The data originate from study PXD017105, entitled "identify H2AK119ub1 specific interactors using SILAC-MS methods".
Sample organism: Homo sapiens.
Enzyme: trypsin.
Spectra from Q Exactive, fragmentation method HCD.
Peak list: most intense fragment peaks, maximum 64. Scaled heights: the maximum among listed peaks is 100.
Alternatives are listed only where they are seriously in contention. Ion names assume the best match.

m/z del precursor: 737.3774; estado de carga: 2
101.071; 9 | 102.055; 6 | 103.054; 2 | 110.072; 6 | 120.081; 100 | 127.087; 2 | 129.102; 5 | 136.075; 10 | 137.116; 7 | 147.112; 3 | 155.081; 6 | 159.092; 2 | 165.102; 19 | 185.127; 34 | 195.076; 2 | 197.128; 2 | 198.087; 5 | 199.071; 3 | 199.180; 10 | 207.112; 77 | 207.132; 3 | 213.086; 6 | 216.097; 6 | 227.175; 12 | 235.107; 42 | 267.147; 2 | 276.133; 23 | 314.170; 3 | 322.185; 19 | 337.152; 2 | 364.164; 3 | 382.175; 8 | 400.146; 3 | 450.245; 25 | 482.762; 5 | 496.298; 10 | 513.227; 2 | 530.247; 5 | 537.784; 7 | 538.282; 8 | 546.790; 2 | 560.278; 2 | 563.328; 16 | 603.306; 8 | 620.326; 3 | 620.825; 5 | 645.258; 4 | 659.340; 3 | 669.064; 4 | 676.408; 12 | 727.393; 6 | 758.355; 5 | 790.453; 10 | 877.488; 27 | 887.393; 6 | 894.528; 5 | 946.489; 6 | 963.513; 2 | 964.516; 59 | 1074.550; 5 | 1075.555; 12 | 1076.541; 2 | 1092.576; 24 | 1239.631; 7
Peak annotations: y_1+ = 185.13, y_2+ = 322.19, y_3+ = 450.25, y_4+ = 563.33, y_5+ = 676.41, y_6+ = 790.45, y_7+ = 877.49, y_8+ = 964.52, y_8++ = 482.76, y_9+ = 1092.58, y_9++ = 546.79, y_10++ = 620.33, b_2+ = 235.11, b_3+ = 382.18, y_9-NH3+ = 1075.56, y_9-H2O++ = 537.78, y_9-NH3++ = 538.28, b_3-H2O+ = 364.16, a_2+ = 207.11, int(QS-H2O) = 198.09, int(LI-CO) = 199.18, int(QS) = 216.10, int(LI) = 227.18, int(FQ) = 276.13, immonium Q = 101.07, immonium H = 110.07, immonium F = 120.08
Top candidate: SFFQSSNLIQHR(+10)
How sure: 0.99
Modified residues: a heavy SILAC label on R12; Molecular formula: C59[13C]6H98N16[15N]4O19; From protein: Zinc finger protein 22 (ZNF22, P17026); Species: Homo sapiens; Observed mass: 1472.740 Da